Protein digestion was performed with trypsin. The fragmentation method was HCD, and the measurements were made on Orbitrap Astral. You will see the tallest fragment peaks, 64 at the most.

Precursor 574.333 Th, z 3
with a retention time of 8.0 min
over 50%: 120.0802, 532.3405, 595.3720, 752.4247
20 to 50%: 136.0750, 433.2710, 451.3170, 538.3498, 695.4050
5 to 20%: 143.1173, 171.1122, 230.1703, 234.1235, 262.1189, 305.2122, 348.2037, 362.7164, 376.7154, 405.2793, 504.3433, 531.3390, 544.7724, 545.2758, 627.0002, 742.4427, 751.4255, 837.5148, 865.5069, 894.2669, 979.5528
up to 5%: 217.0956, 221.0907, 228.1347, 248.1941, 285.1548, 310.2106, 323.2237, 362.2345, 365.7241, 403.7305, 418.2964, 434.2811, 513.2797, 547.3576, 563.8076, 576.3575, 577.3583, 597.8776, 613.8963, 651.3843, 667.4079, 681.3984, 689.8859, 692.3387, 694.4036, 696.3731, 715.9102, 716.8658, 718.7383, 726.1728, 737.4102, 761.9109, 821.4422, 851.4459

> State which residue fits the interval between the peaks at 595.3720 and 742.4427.
Delta = 147.0707; match: phenylalanine (F) (residue mass 147.0684).

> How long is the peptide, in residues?
It contains 10 residues.

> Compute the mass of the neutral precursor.
It is 1719.977 Da, since (m/z − 1.00728) × 3 gives that value.

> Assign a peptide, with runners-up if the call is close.
(tmtpro)-QVYGLNFGSK(tmtpro)
Posterior probability: 0.99

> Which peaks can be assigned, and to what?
{"120.0802": "immonium F", "136.0750": "immonium Y", "143.1173": "int. GL-CO", "171.1122": "int. GL", "221.0907": "int. YG", "228.1347": "int. LN", "234.1235": "int. NF-CO", "262.1189": "int. NF", "285.1548": "int. GLN", "305.2122": "whole tag", "362.7164": "y4-H2O^2+", "405.2793": "a1", "433.2710": "b1", "451.3170": "y1", "504.3433": "a2", "532.3405": "b2", "538.3498": "y2", "577.3583": "y3-H2O", "595.3720": "y3", "667.4079": "a3", "695.4050": "b3", "742.4427": "y4", "752.4247": "b4", "837.5148": "a5", "865.5069": "b5", "979.5528": "b6"}

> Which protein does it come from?
Protein enabled homolog (ENAH, Q8N8S7), residues 85 to 94.

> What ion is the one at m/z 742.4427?
Identity of m/z 742.4427: y4 - the last 4 residues (FGSK), charge 1+.